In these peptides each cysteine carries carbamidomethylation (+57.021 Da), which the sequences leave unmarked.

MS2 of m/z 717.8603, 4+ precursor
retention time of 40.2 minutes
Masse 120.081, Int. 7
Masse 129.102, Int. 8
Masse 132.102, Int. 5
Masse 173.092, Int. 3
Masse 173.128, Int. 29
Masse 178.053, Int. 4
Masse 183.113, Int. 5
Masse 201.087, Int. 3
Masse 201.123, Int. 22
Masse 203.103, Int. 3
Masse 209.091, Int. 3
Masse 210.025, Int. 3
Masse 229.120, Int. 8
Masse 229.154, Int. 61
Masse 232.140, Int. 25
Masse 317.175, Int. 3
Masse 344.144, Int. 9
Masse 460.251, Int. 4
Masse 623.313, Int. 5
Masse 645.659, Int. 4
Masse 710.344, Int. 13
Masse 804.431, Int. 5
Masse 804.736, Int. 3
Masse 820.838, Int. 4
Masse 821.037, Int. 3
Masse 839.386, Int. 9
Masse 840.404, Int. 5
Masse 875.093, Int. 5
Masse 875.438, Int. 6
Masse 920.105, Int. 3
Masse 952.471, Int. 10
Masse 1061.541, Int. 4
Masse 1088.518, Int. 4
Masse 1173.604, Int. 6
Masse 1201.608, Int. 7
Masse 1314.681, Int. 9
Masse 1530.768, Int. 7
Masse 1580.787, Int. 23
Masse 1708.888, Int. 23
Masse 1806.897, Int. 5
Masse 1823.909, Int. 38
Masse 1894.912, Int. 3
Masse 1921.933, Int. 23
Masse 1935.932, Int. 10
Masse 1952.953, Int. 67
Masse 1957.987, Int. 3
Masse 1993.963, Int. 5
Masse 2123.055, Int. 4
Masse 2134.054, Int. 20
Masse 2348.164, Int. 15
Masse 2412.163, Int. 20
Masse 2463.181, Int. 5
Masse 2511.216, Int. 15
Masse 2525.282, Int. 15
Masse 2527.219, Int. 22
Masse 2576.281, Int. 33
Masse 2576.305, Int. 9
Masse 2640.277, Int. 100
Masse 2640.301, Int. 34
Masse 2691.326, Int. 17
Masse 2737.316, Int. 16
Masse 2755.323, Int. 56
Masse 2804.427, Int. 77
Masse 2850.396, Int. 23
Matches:
* LDDFQKKWQEEM(ox)ELYRQKVEPL (confidence 0.90)
PTMs: oxidation on M12
Precursor mass error: -1.5 ppm
Share of listed intensity explained: 45%
Bond coverage: 9 of 21
Protein's organism: Homo sapiens
Precursor neutral mass: 2867.412 Da
Residues whose order the peaks leave open: F4-K7, Q9-K18
Fragment annotation:
| m/z | ion |
|---|---|
| 120.081 | imm(F) |
| 132.102 | y1 |
| 201.123 | a2 |
| 229.120 | b2 |
| 229.154 | y2 |
| 344.144 | b3 |
| 1061.541 | b8 |
| 1993.963 | y15 |
| 2348.164 | b18-64 |
| 2412.163 | b18 |
| 2511.216 | b19 |
| 2525.282 | y19 |
| 2576.281 | b20-64 |
| 2576.305 | y20-64 |
| 2640.277 | b20 |
| 2640.301 | y20 |
| 2691.326 | y21-64 |
| 2737.316 | b21 |
| 2755.323 | y21 |

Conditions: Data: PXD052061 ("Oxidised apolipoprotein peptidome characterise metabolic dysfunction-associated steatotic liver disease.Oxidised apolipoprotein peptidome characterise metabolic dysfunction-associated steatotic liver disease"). The biological material was derived from Homo sapiens. The sample: material: serum. There was no protease digestion in this experiment. Spectra from Q Exactive.